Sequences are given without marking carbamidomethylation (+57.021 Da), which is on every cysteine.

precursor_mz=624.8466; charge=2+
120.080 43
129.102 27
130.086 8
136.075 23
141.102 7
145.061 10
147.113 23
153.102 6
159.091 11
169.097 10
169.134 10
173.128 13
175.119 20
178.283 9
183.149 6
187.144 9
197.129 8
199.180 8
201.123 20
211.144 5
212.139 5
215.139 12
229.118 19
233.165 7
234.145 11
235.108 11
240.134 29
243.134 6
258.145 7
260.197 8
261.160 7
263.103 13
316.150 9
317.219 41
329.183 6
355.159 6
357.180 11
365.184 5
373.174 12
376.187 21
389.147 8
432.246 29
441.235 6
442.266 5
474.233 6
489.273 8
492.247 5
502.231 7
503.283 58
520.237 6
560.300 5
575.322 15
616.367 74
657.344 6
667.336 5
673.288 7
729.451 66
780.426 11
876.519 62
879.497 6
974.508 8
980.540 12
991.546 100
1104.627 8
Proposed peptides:
#1 GSIN(deam)FLIADGLK, 0.99
Modified residues: deamidation on N4; Molecular formula: C57H93N13O18; Monoisotopic mass: 1247.6762 Da; Intensity explained: 73%; Order taken from the database: G1-S2
Explained peaks:
| m/z | ion |
|---|---|
| 991.546 | y9 |
| 616.367 | y6 |
| 729.451 | y7 |
| 876.519 | y8 |
| 503.283 | y5 |
| 120.080 | imm. F |
| 317.219 | y3 |
| 432.246 | y4 |
| 240.134 | b3-H2O |
| 129.102 | y1-H2O |
| 147.113 | y1 |
| 376.187 | int. IN(deam)F |
| 201.123 | int. SI |
| 229.118 | int. IN(deam) |
| 263.103 | int. N(deam)F |
| 173.128 | int. SI-CO |
| 373.174 | b4 |
| 357.180 | int. IADG |
| 235.108 | int. N(deam)F-CO |
| 145.061 | b2 |
| 316.150 | int. SIN(deam) |
| 1104.627 | y10 |
| 260.197 | y2 |
| 489.273 | int. IN(deam)FL |
| 130.086 | y1-NH3 |
| 233.165 | int. FL-CO |
| 258.145 | b3 |
| 502.231 | b5-H2O |
| 261.160 | int. FL |
| 520.237 | b5 |
| 355.159 | b4-H2O |
| 492.247 | a5 |

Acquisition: The digest was prepared with trypsin. Spectra from Orbitrap Fusion Lumos.